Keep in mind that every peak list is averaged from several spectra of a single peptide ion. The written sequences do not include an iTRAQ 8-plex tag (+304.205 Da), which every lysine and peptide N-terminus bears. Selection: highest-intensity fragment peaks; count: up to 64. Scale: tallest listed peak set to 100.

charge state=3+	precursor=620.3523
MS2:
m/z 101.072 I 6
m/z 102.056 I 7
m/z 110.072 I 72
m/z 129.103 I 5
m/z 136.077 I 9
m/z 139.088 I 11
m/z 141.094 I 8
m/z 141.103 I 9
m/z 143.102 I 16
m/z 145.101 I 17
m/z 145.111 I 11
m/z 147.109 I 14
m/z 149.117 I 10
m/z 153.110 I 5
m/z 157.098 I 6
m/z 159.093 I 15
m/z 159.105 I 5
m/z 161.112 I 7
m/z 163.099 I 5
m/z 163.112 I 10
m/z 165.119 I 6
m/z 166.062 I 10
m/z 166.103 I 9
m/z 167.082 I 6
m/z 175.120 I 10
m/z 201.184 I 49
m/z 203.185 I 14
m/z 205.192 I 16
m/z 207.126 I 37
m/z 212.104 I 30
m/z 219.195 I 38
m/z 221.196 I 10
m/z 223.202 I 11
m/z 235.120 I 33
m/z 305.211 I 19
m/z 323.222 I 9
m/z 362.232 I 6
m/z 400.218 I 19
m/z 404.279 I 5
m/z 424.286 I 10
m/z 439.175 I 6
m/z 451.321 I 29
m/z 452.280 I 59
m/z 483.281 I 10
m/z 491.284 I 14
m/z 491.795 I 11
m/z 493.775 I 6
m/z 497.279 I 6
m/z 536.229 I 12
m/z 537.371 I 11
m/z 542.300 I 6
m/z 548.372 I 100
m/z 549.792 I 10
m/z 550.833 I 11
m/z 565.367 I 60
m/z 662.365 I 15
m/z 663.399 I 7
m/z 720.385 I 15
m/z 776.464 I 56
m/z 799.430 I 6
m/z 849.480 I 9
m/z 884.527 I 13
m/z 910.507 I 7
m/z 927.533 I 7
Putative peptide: FLPNPHWDPK [99%]
Monoisotopic mass: 1858.0351 Da; Share of listed intensity explained: 54%; Backbone bonds with an ion: 8 of 9; Protein match: RNase adapter protein RapZ (rapZ, P0A894); Protein positions: 185-194; Protein's organism: Escherichia coli; Residues the ladder does not order: P3-N4
Assignments: 110.072: imm H; 159.093: imm W; 207.126: int. PH-CO; 212.104: int. PN; 235.120: int. PH; 305.211: intact tag; 424.286: a1+; 439.175: int. HWD; 451.321: y1+; 452.280: b1+; 493.775: y5++; 497.279: b6-NH3++; 536.229: int. PHWD; 537.371: a2+; 542.300: y6++; 548.372: y2+; 565.367: b2+; 663.399: y3+; 776.464: b4+; 849.480: y4+

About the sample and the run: Sample species: Escherichia coli. The technique used to fragment the peptides was HCD.